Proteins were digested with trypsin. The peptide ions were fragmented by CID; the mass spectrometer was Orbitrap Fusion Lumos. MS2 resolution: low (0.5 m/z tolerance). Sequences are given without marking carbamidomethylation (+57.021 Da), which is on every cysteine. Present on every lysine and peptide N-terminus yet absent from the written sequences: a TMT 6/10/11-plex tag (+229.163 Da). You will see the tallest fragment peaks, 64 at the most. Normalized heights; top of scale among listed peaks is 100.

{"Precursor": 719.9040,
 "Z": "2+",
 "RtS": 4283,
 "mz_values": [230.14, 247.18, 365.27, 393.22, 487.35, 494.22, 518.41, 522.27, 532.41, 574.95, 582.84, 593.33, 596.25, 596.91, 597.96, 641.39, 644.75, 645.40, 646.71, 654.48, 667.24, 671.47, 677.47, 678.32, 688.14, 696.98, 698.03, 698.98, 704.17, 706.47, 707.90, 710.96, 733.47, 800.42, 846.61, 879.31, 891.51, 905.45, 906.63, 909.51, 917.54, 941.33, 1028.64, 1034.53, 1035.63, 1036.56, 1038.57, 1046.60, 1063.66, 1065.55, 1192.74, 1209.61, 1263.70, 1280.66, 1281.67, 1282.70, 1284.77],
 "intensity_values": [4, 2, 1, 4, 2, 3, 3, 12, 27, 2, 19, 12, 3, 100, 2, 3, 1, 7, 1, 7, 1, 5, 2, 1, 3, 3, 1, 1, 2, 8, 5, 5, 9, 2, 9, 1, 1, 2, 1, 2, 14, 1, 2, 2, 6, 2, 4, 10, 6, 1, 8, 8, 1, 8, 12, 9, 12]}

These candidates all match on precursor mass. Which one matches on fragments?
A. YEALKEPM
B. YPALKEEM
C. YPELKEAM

A

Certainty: confident, 99%
Annotation: 230.14: y2-NH3 | 247.18: y2 | 393.22: b1 | 494.22: a2 | 522.27: b2 | 532.41: b5^2 | 593.33: b3 | 596.91: b6^2 | 645.40: b7^2 | 706.47: b4 | 710.96: p-H2O^2 | 733.47: y4 | 846.61: y5 | 917.54: y6 | 1035.63: a5 | 1046.60: y7 | 1063.66: b5 | 1192.74: b6